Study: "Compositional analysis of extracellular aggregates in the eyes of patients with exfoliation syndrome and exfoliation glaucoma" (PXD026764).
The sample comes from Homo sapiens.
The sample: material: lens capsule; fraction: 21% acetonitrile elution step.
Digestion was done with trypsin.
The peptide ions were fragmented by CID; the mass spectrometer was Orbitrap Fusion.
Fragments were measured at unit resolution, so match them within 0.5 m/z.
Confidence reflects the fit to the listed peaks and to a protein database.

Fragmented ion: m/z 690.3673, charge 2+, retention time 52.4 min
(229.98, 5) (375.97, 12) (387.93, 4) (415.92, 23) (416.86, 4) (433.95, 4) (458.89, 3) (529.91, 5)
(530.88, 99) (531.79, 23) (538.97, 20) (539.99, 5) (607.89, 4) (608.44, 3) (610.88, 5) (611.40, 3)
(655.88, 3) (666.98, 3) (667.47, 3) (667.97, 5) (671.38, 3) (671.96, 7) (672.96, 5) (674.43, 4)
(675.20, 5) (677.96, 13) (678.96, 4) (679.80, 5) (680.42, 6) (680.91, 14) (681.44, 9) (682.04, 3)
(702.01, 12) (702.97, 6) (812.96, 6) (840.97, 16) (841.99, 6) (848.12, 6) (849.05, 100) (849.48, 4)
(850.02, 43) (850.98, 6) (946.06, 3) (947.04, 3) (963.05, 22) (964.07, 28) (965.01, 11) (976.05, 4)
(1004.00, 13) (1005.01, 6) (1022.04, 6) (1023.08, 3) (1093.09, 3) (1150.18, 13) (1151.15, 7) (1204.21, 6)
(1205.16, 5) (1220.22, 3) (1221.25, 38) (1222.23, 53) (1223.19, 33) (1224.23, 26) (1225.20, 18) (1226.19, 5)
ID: [+229.1629]-GEN[+0.9840]FYYK[+229.1629], probability 95%
Formula: C60[13C]8H96N10[15N]2O18; Matched intensity: 51%; Bonds covered: 6 of 6; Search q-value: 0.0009; Species: Homo sapiens; Stretches of unproven order: none
Assigned peaks:
mz,ion
375.97,y1
538.97,y2
702.01,y3
849.05,y4
964.07,y5
1093.09,y6
415.92,b2
530.88,b3
677.96,b4
840.97,b5
1004.00,b6
387.93,a2
680.91,parent-H2O²⁺
416.86,b2 isotope
531.79,b3 isotope
539.99,y2 isotope
678.96,b4 isotope
702.97,y3 isotope
841.99,b5 isotope
965.01,y5 isotope
1005.01,b6 isotope